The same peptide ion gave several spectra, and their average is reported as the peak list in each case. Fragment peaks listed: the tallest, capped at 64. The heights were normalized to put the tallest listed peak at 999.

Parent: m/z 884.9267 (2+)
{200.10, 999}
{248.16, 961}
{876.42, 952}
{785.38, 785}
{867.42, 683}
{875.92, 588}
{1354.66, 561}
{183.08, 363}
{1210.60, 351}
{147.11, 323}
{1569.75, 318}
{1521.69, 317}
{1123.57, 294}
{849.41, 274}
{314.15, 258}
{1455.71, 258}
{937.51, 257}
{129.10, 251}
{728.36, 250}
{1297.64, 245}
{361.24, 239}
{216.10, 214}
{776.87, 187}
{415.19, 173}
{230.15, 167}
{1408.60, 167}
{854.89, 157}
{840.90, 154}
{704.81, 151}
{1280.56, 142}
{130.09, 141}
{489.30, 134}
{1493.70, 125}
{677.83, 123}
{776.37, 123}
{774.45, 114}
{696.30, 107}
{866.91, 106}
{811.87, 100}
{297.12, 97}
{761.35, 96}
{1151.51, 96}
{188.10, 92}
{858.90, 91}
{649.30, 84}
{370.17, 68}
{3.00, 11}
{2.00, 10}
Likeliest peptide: AQNTGSSGEYREQITK
Probability: 0.99
Modifications: none | Chemical formula: C72H117N23O29 | Calculated monoisotopic mass: 1767.8388 Da | Intensity explained: 89% | Bond coverage: 14 of 15
Peak labels: [(147.11, "y1"), (248.16, "y2"), (361.24, "y3"), (489.30, "y4"), (774.45, "y6"), (937.51, "y7"), (1123.57, "y9"), (1210.60, "y10"), (1297.64, "y11"), (1354.66, "y12"), (677.83, "y12^2+"), (1455.71, "y13"), (728.36, "y13^2+"), (1569.75, "y14"), (785.38, "y14^2+"), (849.41, "y15^2+"), (200.10, "b2"), (314.15, "b3"), (415.19, "b4"), (1151.51, "b11"), (1408.60, "b13"), (704.81, "b13^2+"), (1521.69, "b14"), (761.35, "b14^2+"), (811.87, "b15^2+"), (129.10, "y1-H2O"), (130.09, "y1-NH3"), (230.15, "y2-H2O"), (776.37, "y14-H2O^2+"), (776.87, "y14-NH3^2+"), (840.90, "y15-NH3^2+"), (183.08, "b2-NH3"), (297.12, "b3-NH3"), (696.30, "b13-NH3^2+"), (1493.70, "a14"), (875.92, "parent-H2O^2+"), (876.42, "parent-NH3^2+"), (188.10, "internal NT-CO"), (216.10, "internal NT")]

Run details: The sample was sourced from Escherichia coli. Fragmentation type: HCD.